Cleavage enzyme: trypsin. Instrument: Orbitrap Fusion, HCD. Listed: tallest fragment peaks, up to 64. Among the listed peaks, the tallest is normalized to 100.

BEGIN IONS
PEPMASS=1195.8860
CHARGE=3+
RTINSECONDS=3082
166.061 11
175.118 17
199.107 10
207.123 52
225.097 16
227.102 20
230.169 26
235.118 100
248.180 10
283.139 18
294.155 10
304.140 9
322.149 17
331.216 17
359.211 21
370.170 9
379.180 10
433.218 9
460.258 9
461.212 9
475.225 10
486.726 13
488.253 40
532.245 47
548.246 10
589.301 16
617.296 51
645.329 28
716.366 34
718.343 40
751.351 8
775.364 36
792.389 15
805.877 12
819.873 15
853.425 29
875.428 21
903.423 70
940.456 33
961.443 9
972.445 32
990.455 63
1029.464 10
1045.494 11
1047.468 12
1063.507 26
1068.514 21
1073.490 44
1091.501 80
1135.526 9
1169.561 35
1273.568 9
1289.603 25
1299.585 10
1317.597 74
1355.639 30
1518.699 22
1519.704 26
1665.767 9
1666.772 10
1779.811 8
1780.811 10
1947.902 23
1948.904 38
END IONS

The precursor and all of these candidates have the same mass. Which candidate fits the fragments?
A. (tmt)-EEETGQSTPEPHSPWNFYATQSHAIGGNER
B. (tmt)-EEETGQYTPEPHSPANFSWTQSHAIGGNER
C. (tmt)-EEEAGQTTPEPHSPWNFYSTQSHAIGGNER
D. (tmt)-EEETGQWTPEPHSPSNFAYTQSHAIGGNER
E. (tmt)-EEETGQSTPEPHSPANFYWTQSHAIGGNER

Best fit: E

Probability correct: 0.99
Interpreted peaks:
| m/z | ion |
|---|---|
| 175.118 | y1 |
| 475.225 | y4 |
| 532.245 | y5 |
| 645.329 | y6 |
| 716.366 | y7 |
| 853.425 | y8 |
| 940.456 | y9 |
| 1068.514 | y10 |
| 1169.561 | y11 |
| 1355.639 | y12 |
| 1518.699 | y13 |
| 1665.767 | y14 |
| 1779.811 | y15 |
| 1947.902 | y17 |
| 359.211 | b1 |
| 488.253 | b2 |
| 617.296 | b3 |
| 718.343 | b4 |
| 775.364 | b5 |
| 903.423 | b6 |
| 990.455 | b7 |
| 1091.501 | b8 |
| 1317.597 | b10 |
| 819.873 | b13 2+ |
| 1289.603 | y23-H2O 2+ |
| 972.445 | b7-H2O |
| 1073.490 | b8-H2O |
| 1299.585 | b10-H2O |
| 331.216 | a1 |
| 460.258 | a2 |
| 589.301 | a3 |
| 875.428 | a6 |
| 1063.507 | a8 |
| 199.107 | internal TP |
| 207.123 | internal PH-CO |
| 225.097 | internal HS |
| 227.102 | internal PE |
| 235.118 | internal PH |
| 283.139 | internal PAN |
| 304.140 | internal PHS-H2O |
| 322.149 | internal PHS |
| 370.170 | internal SPAN |
| 461.212 | internal PEPH |
| 548.246 | internal PEPHS |
| 230.169 | cleaved tag |
| 1519.704 | y13 isotope |
| 1666.772 | y14 isotope |
| 1780.811 | y15 isotope |
| 1948.904 | y17 isotope |